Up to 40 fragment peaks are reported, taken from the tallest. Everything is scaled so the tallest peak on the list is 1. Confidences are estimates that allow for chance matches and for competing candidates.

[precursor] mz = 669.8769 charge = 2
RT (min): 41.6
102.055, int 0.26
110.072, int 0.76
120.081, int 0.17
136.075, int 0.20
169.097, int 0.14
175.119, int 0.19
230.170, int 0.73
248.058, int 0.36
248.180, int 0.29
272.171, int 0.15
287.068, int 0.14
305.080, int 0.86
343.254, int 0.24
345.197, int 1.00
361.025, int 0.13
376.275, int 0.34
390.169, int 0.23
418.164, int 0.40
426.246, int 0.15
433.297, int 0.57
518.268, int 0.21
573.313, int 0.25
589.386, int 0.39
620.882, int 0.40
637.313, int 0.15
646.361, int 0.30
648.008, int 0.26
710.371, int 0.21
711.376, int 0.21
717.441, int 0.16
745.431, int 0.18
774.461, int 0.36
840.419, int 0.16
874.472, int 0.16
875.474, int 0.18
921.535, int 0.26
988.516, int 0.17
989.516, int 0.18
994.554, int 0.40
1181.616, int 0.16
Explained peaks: no assignments
Hits: none found
Observed mass: 1337.739 Da

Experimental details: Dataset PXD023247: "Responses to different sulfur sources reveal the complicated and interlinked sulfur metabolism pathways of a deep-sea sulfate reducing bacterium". Sample: Oceanidesulfovibrio marinus. Proteolysis: trypsin. MS2 spectra: HCD, acquired on Q Exactive Plus.